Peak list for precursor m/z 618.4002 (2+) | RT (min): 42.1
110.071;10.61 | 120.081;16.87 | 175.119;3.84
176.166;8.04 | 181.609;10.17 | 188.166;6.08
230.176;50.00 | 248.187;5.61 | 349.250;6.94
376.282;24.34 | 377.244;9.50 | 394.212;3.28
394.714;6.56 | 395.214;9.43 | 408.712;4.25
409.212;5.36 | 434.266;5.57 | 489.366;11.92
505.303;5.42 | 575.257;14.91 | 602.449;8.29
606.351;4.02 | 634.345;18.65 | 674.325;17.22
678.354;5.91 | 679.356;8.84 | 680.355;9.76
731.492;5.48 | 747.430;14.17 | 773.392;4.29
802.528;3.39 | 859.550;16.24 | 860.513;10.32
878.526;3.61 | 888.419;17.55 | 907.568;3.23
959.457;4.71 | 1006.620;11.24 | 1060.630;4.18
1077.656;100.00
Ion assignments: y1 (376.282), y2 (489.366), y3 (602.449), y4 (731.492), y5 (802.528), y6 (859.550), b1 (377.244), b2 (434.266), b3 (505.303), b4 (634.345), b5 (747.430), b6 (860.513), a1 (349.250), a4 (606.351), immonium F (120.081)
Hits:
* [TMT6plex]-FGAEILK[TMT6plex] 0.99
Modifications: a TMT 6/10/11-plex tag on the N-terminus and a TMT 6/10/11-plex tag on K7; Mass error: +13.5 ppm; Matched intensity: 33%; Bond coverage: 6 of 6; Neutral mass: 1234.786 Da; Specificity: one end was not made by the enzyme; Residues whose order the peaks leave open: none

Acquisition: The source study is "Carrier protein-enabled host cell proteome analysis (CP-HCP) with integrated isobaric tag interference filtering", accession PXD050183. The sample was sourced from Escherichia coli. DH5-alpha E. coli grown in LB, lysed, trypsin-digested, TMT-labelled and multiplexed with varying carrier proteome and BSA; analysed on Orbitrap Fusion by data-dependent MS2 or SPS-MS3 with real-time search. Recorded for this sample: strain: DH5-alpha; material: cell lysate digest; medium: LB broth. The proteins had been digested by trypsin. Spectra were acquired by HCD fragmentation; the instrument was Orbitrap Fusion.